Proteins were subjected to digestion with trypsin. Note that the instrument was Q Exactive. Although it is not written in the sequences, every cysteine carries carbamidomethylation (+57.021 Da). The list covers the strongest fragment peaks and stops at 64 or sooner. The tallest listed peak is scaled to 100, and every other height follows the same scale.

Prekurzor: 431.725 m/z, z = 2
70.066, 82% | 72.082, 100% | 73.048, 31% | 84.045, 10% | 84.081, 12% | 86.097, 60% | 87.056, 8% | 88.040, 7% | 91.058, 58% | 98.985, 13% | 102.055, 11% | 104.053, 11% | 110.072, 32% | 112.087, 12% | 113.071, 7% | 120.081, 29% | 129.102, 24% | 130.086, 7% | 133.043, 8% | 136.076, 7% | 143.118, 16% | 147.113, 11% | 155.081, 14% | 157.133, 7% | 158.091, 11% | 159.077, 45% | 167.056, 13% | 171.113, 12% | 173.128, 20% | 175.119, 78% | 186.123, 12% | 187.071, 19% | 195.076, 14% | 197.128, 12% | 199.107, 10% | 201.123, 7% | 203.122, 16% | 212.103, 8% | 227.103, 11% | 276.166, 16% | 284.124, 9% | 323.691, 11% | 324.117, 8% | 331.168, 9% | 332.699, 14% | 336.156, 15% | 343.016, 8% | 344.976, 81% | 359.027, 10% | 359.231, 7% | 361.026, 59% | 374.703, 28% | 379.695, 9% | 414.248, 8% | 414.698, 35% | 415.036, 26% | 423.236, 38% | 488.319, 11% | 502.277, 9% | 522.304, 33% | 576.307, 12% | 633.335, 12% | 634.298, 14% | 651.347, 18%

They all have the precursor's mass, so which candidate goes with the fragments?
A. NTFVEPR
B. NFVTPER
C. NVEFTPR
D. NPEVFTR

D. Ion types: b and y; matched: 2 for A, 2 for B, 2 for C and 7 for D.

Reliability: 0.99
Marked peaks: 70.07 [imm. P]; 72.08 [imm. V]; 84.05 [imm. E-H2O]; 87.06 [a1]; 102.06 [imm. E]; 112.09 [imm. R-NH3]; 120.08 [imm. F]; 158.09 [y1-NH3]; 175.12 [y1]; 195.08 [b2-NH3]; 212.10 [b2]; 276.17 [y2]; 324.12 [b3-NH3]; 374.70 [y6 2+]; 423.24 [y3]; 522.30 [y4]; 633.34 [y5-H2O]; 651.35 [y5]